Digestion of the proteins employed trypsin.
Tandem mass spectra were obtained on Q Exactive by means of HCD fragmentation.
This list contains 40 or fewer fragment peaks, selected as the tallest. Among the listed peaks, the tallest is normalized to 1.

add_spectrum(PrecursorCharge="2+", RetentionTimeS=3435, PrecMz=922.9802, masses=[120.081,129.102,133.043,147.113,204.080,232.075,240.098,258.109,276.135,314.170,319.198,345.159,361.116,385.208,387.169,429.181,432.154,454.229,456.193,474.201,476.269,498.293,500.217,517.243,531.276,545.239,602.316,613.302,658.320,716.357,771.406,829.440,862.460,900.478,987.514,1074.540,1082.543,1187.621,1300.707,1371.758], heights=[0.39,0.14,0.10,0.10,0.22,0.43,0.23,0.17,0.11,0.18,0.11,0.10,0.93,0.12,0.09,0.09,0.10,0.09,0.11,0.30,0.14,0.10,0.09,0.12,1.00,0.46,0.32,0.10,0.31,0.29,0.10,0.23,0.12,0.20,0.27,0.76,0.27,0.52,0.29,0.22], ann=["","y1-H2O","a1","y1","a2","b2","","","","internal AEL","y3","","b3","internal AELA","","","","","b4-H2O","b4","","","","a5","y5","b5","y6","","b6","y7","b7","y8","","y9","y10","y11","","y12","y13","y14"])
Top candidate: C[Carbamidomethyl]AELALLSSALNAPDATK (confidence 0.99)
Error: +5.9 ppm
Backbone bonds with an ion: 14 of 17
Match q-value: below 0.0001
Measured neutral mass: 1843.946 Da
Order taken from the database: C1-A2, P14-D15, A16-T17